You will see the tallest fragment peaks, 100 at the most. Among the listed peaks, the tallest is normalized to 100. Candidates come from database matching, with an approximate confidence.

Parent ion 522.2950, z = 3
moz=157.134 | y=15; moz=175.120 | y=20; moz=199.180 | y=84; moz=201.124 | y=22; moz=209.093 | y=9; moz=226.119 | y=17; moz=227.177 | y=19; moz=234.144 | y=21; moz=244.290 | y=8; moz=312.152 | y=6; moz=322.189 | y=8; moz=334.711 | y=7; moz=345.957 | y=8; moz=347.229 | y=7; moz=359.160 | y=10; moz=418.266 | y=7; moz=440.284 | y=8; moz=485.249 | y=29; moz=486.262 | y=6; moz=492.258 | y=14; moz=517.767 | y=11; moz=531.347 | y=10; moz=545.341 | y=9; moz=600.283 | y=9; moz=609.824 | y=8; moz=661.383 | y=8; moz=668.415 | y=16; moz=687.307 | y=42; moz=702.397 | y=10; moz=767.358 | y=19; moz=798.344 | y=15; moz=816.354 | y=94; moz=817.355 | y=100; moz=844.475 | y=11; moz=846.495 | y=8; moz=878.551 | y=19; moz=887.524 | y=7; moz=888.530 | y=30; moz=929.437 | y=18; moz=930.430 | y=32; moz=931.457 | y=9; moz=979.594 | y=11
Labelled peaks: 234.144 [y2], 347.229 [y3], 418.266 [y4], 531.347 [y5], 668.415 [y6], 334.711 [y6^2], 878.551 [y8], 979.594 [y9], 661.383 [y12^2], 359.160 [b3], 517.767 [b9^2], 609.824 [b11^2], 201.124 [y4-17^2], 226.119 [b2-18], 767.358 [b7-17], 322.189 [internal HLA]
Candidate: DKDLNTPLHLAISK
Confidence in the match: near certain
Modifications: none
Bonds covered: 9 of 13
Species: Mus musculus
Precursor neutral mass: 1563.863 Da

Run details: The analysed material came from Mus musculus. Protease used: trypsin. Acquisition details: instrument Orbitrap Exploris 480, fragmentation HCD.